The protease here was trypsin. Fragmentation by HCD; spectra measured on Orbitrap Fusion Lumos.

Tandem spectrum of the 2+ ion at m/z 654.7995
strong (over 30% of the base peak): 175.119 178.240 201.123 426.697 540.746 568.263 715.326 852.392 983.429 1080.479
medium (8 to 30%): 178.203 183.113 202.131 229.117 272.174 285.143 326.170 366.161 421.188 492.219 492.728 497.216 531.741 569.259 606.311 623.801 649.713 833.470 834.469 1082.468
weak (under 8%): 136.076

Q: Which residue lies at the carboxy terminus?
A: The residue is arginine (R).

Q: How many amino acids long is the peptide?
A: The peptide has 10 residues.

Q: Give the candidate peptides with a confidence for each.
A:
* DLPMHFFMDR [almost certain, 99%]

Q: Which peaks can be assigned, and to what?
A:
- 175.119: y1
- 201.123: a2
- 229.117: b2
- 326.170: b3
- 366.161: internal PMH
- 421.188: y3
- 426.697: y6^2+
- 492.219: y7^2+
- 531.741: y8-H2O^2+
- 540.746: y8^2+
- 568.263: y4
- 715.326: y5
- 852.392: y6
- 983.429: y7
- 1080.479: y8

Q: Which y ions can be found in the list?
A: y1, y3, y4, y5, y6, y7 and y8.

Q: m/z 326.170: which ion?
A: m/z 326.170 = b3; the first 3 residues (DLP), charge 1+.